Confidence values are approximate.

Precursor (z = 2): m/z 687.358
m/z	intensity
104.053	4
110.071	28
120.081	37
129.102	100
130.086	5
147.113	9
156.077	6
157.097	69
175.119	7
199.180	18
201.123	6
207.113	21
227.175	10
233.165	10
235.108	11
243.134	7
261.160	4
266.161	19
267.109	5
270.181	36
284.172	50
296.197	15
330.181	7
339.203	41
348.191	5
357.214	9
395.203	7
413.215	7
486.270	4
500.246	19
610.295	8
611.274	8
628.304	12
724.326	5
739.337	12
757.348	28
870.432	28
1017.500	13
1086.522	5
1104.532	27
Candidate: [Carbamyl]-LLSFLEQSEHK
Certainty: confident, 99%
Could also be: none
Bond coverage: 10 of 10; Protein match: BRCA1-A complex subunit RAP80 (UIMC1, Q96RL1)
Peak assignments:
104.053	4	none
110.071	28	H immonium
120.081	37	F immonium
129.102	100	a1
130.086	5	y1-17
147.113	9	y1
156.077	6	none
157.097	69	b1
175.119	7	none
199.180	18	none
201.123	6	int LS
207.113	21	int SF-28
227.175	10	none
233.165	10	int FL-28
235.108	11	int SF
243.134	7	int LE
261.160	4	int FL
266.161	19	y2-18
267.109	5	int EH
270.181	36	b2
284.172	50	y2
296.197	15	none
330.181	7	int LSF-18
339.203	41	b3-18
348.191	5	int LSF
357.214	9	b3
395.203	7	y3-18
413.215	7	y3
486.270	4	b4-18
500.246	19	y4
610.295	8	y5-18
611.274	8	y5-17
628.304	12	y5
724.326	5	none
739.337	12	y6-18
757.348	28	y6
870.432	28	y7
1017.500	13	y8
1086.522	5	y9-18
1104.532	27	y9

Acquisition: Sample: Homo sapiens. Experimental condition: clinical group: histologically normal; time: adult; material: CD4+ T cells; extract: basic reversed-phase peptide fractionation; method: basic reversed-phase fractionation, LTQ Orbitrap Velos; fraction: 02. Proteins were cut into peptides with trypsin. Fragmented using HCD.